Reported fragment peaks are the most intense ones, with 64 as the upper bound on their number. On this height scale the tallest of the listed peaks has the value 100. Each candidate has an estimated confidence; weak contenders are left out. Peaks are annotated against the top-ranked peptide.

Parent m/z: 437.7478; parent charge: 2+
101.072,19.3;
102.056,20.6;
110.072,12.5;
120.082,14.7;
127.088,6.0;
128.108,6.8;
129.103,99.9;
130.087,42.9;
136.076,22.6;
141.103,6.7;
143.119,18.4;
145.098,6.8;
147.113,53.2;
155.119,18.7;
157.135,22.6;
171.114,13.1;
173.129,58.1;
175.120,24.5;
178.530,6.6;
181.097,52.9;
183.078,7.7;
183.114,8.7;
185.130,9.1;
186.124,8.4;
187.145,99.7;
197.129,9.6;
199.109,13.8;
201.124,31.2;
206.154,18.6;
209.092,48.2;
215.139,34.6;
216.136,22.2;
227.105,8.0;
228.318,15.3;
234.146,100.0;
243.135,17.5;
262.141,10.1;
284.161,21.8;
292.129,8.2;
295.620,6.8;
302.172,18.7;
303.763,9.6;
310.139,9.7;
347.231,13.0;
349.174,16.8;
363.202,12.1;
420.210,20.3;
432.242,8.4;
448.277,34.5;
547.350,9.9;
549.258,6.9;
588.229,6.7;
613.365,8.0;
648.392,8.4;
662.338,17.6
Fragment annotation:
102.056,a1
129.103,y1-H2O
130.087,y1-NH3
147.113,y1
199.109,a2
209.092,b2-H2O
216.136,y2-H2O
227.105,b2
234.146,y2
284.161,internal TVT-H2O
302.172,internal TVT
310.139,b3-H2O
347.231,y3
448.277,y4
547.350,y5
648.392,y6
Likeliest peptide: EPTVTISK 0.99
Theoretical neutral mass: 873.4807 Da
Precursor mass error: +0.3 ppm
Matched intensity: 43%
Bond coverage: 6 of 7
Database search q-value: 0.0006
Observed mass: 873.481 Da

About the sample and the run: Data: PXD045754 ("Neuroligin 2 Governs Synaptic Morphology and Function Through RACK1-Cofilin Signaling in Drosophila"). organism=Drosophila melanogaster. Conditions of this sample: extract: affinity pull-down. Protease for the digest: trypsin. The mass spectrometer used was Q Exactive, with HCD as the fragmentation method.